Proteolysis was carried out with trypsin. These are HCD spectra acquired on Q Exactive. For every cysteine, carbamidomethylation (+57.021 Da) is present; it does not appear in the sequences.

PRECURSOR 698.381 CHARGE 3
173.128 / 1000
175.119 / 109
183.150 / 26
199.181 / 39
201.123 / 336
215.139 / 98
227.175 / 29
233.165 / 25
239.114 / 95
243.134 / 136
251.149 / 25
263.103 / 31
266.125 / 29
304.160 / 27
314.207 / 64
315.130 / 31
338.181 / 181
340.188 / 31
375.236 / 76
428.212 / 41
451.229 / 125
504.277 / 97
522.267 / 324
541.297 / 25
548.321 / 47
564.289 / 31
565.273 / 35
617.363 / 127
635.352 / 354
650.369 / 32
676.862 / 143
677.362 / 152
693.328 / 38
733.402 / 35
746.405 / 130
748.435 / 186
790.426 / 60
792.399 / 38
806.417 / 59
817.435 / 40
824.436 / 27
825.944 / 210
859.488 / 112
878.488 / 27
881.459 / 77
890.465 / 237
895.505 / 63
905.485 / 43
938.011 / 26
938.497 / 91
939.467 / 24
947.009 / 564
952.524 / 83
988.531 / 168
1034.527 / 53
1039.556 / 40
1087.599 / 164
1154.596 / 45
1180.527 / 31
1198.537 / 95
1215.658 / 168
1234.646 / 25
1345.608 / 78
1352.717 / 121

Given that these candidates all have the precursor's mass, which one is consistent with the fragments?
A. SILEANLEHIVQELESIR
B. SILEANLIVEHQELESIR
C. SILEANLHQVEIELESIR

Final answer: C, SILEANLHQVEIELESIR. b and y ions that find a matching peak: 14 for A, 14 for B and 19 for C.

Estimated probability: 0.99
Peak assignments: y(1) (175.119); y(3) (375.236); y(4) (504.277); y(5) (617.363); y(6) (746.405); y(7) (859.488); y(8) (988.531); y(9) (1087.599); y(10) (1215.658); y(11) (1352.717); y(11)²⁺ (676.862); y(12)²⁺ (733.402); y(13)²⁺ (790.426); y(14)²⁺ (825.944); y(15)²⁺ (890.465); y(16)²⁺ (947.009); b(2) (201.123); b(3) (314.207); b(11) (1234.646); y(14)-NH3²⁺ (817.435); y(15)-H2O²⁺ (881.459); y(16)-NH3²⁺ (938.497); a(2) (173.128); int. IL-CO (199.181); int. LE-CO (215.139); int. IL (227.175); int. LE (243.134); int. LH (251.149); int. HQ (266.125); int. EAN (315.130); int. LEAN (428.212); y(11)²⁺ 13C (677.362)